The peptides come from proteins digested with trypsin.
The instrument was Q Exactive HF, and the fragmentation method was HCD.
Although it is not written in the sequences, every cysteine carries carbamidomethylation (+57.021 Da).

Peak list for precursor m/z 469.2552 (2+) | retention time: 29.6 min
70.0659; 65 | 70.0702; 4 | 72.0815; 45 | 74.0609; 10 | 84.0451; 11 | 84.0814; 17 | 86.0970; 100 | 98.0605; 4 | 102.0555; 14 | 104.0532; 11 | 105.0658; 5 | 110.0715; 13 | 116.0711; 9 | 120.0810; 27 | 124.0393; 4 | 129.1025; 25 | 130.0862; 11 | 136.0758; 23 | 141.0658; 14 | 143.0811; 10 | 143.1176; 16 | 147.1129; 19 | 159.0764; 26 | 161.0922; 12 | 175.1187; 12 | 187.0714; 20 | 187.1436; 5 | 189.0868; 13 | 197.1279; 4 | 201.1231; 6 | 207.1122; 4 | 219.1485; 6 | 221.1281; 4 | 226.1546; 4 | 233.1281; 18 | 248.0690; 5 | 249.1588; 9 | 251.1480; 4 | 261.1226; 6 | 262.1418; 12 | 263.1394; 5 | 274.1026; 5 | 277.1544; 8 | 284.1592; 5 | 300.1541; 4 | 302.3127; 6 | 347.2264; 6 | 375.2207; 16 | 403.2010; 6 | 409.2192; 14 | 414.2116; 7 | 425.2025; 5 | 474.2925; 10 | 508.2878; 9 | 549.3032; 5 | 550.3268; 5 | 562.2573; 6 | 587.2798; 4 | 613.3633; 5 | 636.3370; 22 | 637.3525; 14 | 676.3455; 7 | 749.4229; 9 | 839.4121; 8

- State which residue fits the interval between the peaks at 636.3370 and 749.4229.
  The observed gap, 113.0859, agrees with the residue mass of leucine or isoleucine (L/I), 113.0841.

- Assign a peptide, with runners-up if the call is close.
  {"STISAMLSK": 0.99}

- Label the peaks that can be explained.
  imm L/I 86.0970, y1-H2O 129.1025, y6 636.3370, y1 147.1129, imm K-NH3 84.0814, b2 189.0868, a2 161.0922, y1-NH3 130.0862, imm M 104.0532, imm T 74.0609, y7 749.4229, y3 347.2264, internal ISAM 403.2010, b3-H2O 284.1592, y5 549.3032